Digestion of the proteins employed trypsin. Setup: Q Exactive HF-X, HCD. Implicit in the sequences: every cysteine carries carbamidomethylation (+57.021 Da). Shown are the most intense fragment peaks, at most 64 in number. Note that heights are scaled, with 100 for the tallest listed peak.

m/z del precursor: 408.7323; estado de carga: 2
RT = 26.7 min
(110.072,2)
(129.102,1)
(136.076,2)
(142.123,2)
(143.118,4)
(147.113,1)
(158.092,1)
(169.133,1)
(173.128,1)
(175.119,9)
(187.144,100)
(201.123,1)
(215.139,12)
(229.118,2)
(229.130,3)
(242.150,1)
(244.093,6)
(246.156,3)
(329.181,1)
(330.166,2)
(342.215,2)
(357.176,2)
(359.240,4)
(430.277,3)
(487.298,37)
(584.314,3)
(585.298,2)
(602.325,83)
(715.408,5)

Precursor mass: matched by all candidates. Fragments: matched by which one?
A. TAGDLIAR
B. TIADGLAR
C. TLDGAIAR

C, sequence TLDGAIAR. Matched b and y ion counts: 4 for A, 6 for B and 9 for C.

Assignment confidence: confident, 99%
Peaks accounted for: y1+ at 175.119, y2+ at 246.156, y3+ at 359.240, y4+ at 430.277, y5+ at 487.298, y6+ at 602.325, y7+ at 715.408, b2+ at 215.139, b3+ at 330.166, y1-NH3+ at 158.092, y2-NH3+ at 229.130, y3-NH3+ at 342.215, y6-H2O+ at 584.314, y6-NH3+ at 585.298, a2+ at 187.144, internal LD-CO at 201.123, internal LD at 229.118, internal GAI at 242.150, internal DGA at 244.093, internal LDGA at 357.176